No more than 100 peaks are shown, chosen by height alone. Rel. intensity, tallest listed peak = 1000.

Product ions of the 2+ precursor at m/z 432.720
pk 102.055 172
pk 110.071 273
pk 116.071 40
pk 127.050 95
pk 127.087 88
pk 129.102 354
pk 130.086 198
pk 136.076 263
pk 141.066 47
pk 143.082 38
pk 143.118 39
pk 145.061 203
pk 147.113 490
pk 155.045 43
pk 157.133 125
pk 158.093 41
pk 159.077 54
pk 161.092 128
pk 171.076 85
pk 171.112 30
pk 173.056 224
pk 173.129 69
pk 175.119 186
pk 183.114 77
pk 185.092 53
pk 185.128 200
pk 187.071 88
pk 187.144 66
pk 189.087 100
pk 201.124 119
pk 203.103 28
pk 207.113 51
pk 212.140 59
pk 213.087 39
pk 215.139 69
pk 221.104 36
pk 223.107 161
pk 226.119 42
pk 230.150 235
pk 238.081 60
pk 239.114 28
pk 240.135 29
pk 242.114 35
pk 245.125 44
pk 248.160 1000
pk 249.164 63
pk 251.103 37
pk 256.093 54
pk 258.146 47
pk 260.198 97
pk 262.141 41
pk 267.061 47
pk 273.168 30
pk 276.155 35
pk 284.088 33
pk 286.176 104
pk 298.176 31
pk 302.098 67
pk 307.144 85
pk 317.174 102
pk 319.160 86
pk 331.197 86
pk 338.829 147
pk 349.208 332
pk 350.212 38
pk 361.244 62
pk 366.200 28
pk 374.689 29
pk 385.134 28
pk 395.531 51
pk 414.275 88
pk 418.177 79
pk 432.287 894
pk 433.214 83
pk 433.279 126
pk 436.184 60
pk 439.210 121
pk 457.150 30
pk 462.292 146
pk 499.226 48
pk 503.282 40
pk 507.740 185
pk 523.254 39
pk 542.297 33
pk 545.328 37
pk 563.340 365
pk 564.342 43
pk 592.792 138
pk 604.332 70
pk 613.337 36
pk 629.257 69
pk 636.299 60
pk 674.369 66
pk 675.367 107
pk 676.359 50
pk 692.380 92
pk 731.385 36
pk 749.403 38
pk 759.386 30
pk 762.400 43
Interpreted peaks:
ion	m/z
y(1) +K	147.113
y(2) +T	248.160
y(3) +T	349.208
y(4) +L	462.292
y(5) +T	563.340
y(6) +E	692.380
y(7) +G	749.403
b(2) +DG	173.056
b(3) +E	302.098
y(1)-H2O	129.102
y(1)-NH3	130.086
y(2)-H2O	230.150
y(3)-H2O	331.197
y(5)-H2O	545.328
y(5)-H2O^2	273.168
y(6)-H2O	674.369
y(7)-H2O^2	366.200
b(2)-H2O	155.045
b(3)-H2O	284.088
b(4)-H2O	385.134
a(2)	145.061
imm(E)	102.055
y(2) isotope	249.164
y(3) isotope	350.212
y(5) isotope	564.342
First choice: DGETLTTK
Match probability: 99%
Alternatives: none in contention
Modified residues: none
Theoretical neutral mass: 863.4236 Da
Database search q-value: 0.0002
Neutral mass: 863.425 Da
Stretches of unproven order: none

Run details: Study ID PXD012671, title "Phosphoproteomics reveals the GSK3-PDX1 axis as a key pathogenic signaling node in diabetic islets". The study's record names Homo sapiens and Mus musculus. Sample conditions: material: pancreatic islets. Proteins were proteolysed with trypsin. Mass spectrometer Q Exactive, fragmentation HCD.